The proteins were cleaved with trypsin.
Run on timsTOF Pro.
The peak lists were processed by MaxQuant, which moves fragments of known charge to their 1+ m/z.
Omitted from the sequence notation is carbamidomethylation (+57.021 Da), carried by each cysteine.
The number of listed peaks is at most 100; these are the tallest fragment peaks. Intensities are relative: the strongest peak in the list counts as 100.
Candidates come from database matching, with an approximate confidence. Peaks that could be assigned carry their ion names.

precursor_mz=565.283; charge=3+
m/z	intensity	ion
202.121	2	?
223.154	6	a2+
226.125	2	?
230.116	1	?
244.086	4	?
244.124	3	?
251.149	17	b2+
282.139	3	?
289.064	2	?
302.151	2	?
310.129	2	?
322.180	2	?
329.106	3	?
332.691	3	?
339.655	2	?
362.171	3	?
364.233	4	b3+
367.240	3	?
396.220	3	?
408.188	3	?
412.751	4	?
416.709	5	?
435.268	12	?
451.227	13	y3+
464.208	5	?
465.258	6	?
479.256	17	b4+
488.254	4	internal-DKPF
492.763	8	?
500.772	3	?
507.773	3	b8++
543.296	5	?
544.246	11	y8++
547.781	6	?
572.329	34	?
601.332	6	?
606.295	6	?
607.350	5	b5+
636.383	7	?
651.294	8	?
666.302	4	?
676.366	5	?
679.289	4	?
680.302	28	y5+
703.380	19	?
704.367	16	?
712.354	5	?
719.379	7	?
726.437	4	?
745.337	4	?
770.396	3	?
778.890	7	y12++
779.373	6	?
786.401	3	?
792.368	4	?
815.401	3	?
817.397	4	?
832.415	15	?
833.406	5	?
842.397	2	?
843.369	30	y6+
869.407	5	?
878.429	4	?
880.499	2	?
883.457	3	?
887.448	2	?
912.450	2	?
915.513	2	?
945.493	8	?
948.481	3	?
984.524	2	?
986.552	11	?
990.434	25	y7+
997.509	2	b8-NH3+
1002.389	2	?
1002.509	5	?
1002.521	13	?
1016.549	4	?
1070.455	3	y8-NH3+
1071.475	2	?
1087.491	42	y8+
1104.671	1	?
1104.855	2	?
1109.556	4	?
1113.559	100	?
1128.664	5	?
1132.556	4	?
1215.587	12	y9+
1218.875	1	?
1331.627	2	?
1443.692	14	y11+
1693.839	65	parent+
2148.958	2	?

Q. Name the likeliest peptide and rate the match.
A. HLLDKPFYNDFER (very high)